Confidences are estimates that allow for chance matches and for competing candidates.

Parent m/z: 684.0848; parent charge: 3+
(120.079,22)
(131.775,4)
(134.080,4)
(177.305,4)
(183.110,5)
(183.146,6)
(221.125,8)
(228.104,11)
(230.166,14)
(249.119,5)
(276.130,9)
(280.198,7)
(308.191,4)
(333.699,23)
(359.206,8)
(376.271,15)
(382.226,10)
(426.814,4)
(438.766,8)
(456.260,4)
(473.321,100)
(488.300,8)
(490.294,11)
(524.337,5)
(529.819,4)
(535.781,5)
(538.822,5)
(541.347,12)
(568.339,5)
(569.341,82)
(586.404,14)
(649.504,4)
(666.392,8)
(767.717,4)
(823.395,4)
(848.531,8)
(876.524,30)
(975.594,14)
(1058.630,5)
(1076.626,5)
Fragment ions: 376.271 = y1 +K(+229.16); 473.321 = y2 +P; 586.404 = y3 +I; 359.206 = b1 +(+229.16)-E; 456.260 = b2 +P; 569.341 = b3 +L; 666.392 = b4 +P; 876.524 = b6 +PI; 975.594 = b7 +V; 529.819 = y7-17^2; 1058.630 = b8-18; 541.347 = a3; 848.531 = a6; 221.125 = internal TF-28; 249.119 = internal TF; 276.130 = internal FQ; 308.191 = internal PLP; 120.079 = F immonium; 230.166 = cleaved tag
Rank 1: (+229.16)-EPLPPIVTFQLIPK(+229.16)
Est. probability: 99%
Other contenders: none
Mods: a TMT 6/10/11-plex tag on the N-terminus and a TMT 6/10/11-plex tag on K14
Elemental formula: C94[13C]8H166N18[15N]2O23
Calculated monoisotopic mass: 2049.2644 Da
Precursor mass error: -15.5 ppm
Matched intensity: 72%
Backbone bonds with an ion: 9 of 13
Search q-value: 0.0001
Species: Mus musculus
Observed mass: 2049.233 Da

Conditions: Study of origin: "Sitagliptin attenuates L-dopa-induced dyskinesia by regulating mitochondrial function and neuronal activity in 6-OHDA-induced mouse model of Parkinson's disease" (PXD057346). The sample originates from Mus musculus. The proteins were cleaved with trypsin. The instrument in this experiment was Orbitrap Exploris 240; ions were fragmented by HCD.